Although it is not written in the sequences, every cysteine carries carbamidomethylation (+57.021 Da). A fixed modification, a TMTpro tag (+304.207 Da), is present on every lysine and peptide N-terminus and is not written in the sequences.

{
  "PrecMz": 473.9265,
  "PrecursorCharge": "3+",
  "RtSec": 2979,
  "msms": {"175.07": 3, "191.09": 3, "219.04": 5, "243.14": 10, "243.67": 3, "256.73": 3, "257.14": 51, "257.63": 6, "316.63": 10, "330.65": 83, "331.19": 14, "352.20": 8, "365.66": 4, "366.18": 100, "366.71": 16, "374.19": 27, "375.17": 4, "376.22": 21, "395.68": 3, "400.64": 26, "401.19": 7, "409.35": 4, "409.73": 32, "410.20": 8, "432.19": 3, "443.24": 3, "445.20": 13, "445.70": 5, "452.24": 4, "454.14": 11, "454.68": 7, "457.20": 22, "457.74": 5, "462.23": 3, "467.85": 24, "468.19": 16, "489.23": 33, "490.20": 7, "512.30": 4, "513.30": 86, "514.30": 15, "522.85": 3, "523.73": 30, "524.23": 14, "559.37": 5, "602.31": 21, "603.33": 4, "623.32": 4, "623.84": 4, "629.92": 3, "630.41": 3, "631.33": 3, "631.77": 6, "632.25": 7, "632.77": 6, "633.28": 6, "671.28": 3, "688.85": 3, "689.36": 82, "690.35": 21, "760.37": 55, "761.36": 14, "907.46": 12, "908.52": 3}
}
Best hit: AHFASLDAQR
P(correct): 99%
Could also be: none close
Modifications: only the fixed ones | Chemical formula: C56[13C]7H99N17[15N]2O18 | Calculated mass: 1418.7591 Da | Precursor mass error: -1.0 ppm | Order not fixed by the main ion series: none
Peak annotations:
- y1, 175.07
- b2^2, 257.14
- b3^2, 330.65
- b4^2, 366.18
- y3, 374.19
- y3 isotope, 375.17
- b1, 376.22
- b5-H2O^2, 400.64
- b5^2, 409.73
- y8-H2O^2, 445.20
- y8^2, 454.14
- b6-H2O^2, 457.20
- prec-H2O^3, 468.19
- y4, 489.23
- y4 isotope, 490.20
- b2, 513.30
- b2 isotope, 514.30
- y9^2, 522.85
- b7^2, 523.73
- b8^2, 559.37
- y5, 602.31
- y5 isotope, 603.33
- b9^2, 623.32
- y6, 689.36
- y6 isotope, 690.35
- y7, 760.37
- y7 isotope, 761.36
- y8, 907.46
- y8 isotope, 908.52

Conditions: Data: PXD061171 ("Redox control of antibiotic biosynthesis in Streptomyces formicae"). This sample is of Streptomyces formicae origin. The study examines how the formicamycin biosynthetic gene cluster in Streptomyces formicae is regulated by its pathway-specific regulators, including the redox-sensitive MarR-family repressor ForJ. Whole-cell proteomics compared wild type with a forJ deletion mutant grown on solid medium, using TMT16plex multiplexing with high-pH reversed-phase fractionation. Sample details: material: whole-cell biomass; medium: SFM agar; time: 5 days growth. Protease: trypsin. Measured on Orbitrap Eclipse (CID). Low-resolution MS/MS; allow 0.5 m/z on fragment masses.